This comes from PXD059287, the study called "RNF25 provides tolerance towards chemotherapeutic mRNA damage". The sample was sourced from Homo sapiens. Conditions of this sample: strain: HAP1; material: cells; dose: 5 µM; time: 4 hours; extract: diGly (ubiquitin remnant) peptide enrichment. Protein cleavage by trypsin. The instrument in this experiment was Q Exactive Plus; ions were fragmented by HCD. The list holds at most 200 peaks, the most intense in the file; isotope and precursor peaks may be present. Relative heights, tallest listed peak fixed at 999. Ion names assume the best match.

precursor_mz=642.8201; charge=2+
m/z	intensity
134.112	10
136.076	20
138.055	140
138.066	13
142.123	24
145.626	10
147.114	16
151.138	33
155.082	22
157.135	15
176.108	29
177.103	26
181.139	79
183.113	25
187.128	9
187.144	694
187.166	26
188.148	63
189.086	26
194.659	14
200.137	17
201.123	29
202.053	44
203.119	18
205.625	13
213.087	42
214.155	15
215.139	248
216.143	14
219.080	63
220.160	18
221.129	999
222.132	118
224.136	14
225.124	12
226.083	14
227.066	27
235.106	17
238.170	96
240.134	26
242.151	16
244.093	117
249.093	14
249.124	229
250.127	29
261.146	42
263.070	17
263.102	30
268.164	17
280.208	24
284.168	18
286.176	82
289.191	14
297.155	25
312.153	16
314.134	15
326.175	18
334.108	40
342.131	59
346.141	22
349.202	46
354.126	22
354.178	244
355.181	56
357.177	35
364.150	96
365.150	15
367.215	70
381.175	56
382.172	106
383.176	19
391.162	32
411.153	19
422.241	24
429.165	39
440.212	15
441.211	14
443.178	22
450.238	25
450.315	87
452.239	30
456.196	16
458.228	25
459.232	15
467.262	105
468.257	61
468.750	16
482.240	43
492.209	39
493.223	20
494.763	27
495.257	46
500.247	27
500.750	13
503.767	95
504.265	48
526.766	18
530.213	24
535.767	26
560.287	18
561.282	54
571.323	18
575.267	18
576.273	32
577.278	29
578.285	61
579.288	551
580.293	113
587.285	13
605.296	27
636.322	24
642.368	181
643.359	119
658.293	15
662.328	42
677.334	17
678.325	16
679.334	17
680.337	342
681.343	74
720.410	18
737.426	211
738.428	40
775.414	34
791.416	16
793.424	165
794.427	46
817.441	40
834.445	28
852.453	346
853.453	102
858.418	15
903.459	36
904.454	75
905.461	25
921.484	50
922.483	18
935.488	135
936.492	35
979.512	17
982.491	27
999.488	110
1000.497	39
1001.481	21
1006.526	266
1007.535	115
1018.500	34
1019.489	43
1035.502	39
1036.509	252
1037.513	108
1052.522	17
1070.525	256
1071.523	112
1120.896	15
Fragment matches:
151.138: y1 +K[+4.0251]
238.170: y2 +S
367.215: y3 +E
482.240: y4 +D
579.288: y5 +P
680.337: y6 +T
793.424: y7 +L
921.484: y8 +Q
1036.509: y9 +D
249.124: b2 +TF
364.150: b3 +D
492.209: b4 +Q
605.296: b5 +L
134.112: y1-NH3
220.160: y2-H2O
349.202: y3-H2O
561.282: y5-H2O
662.328: y6-H2O
775.414: y7-H2O
904.454: y8-NH3
452.239: y8-H2O 2+
1018.500: y9-H2O
1019.489: y9-NH3
346.141: b3-H2O
587.285: b5-H2O
221.129: a2
187.144: int. LT-CO
213.087: int. PD
214.155: int. QL-CO
215.139: int. LT
242.151: int. QL
244.093: int. DQ
263.102: int. FD
314.134: int. TPD
342.131: int. PDE
357.177: int. DQL
391.162: int. FDQ
429.165: int. PDES
443.178: int. TPDE
458.228: int. DQLT
188.148: int. LT-CO M+1
216.143: int. LT M+1
222.132: a2 M+1
250.127: b2 M+1
365.150: b3 M+1
459.232: int. DQLT M+1
580.293: y5 M+1
681.343: y6 M+1
794.427: y7 M+1
905.461: y8-NH3 M+1
922.483: y8 M+1
1037.513: y9 M+1
ID: TFDQLTPDESK[+4.0251] (high, 99%)
Modified residues: a SILAC label on K11
Theoretical neutral mass: 1283.6183 Da
Mass error: +5.7 ppm
Explained intensity: 52%
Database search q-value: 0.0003
Protein: Reticulocalbin-1 (RCN1, Q15293)
Taxon: Homo sapiens
Measured neutral mass: 1283.626 Da